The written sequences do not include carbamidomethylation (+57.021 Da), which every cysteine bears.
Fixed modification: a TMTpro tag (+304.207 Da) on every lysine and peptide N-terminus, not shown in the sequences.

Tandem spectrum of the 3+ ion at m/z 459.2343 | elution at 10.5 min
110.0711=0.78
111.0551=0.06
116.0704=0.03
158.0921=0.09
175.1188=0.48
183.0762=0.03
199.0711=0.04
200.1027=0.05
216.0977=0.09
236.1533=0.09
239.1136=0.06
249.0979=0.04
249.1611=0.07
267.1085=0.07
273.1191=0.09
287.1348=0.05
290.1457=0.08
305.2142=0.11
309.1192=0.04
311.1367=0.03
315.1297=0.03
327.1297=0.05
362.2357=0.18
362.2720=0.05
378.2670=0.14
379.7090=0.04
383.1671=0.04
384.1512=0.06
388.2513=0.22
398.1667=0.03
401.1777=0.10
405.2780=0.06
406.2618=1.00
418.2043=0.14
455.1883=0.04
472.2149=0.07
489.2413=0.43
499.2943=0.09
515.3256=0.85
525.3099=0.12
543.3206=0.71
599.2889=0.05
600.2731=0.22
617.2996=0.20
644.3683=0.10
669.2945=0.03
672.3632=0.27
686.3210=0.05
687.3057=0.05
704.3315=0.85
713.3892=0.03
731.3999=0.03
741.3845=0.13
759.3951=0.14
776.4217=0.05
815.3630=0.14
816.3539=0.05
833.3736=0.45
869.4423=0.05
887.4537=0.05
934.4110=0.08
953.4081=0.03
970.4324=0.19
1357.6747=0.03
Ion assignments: y1 at 175.1188; y2 at 290.1457; y3 at 418.2043; y4 at 489.2413; y5 at 617.2996; y6 at 704.3315; y7 at 833.3736; y8 at 970.4324; b1 at 406.2618; b2 at 543.3206; b3 at 672.3632; b4 at 759.3951; b5 at 887.4537; y1-NH3 at 158.0921; y2-NH3 at 273.1191; y3-NH3 at 401.1777; y4-NH3 at 472.2149; y5-H2O at 599.2889; y5-NH3 at 600.2731; y6-H2O at 686.3210; y6-NH3 at 687.3057; y7-H2O at 815.3630; y7-NH3 at 816.3539; y8-NH3 at 953.4081; b2-H2O at 525.3099; b4-H2O at 741.3845; b5-H2O at 869.4423; a1 at 378.2670; a2 at 515.3256; a3 at 644.3683; a4 at 731.3999; internal QA at 200.1027; internal SQ at 216.0977; internal HE-CO at 239.1136; internal HE-H2O at 249.0979; internal HE at 267.1085; internal SQA at 287.1348; internal AQD at 315.1297; H immonium at 110.0711; tag ion at 305.2142
Sequence: THESQAQDR
P(correct): 99%
Other contenders: none found
Mods: only the fixed ones; Formula: C49[13C]7H91N17[15N]2O21; Monoisotopic mass: 1374.6812 Da; Error: -0.1 ppm; Explained intensity: 85%; Cleavages seen: 8 of 8; Species: Mus musculus; Measured neutral mass: 1374.681 Da; Residues the ladder does not order: none

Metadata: Sample organism: Mus musculus. Sample conditions: material: chondrocytes; extract: total protein (unenriched); fraction: 09. The proteins were cleaved with trypsin. For these measurements the instrument was Orbitrap Fusion Lumos.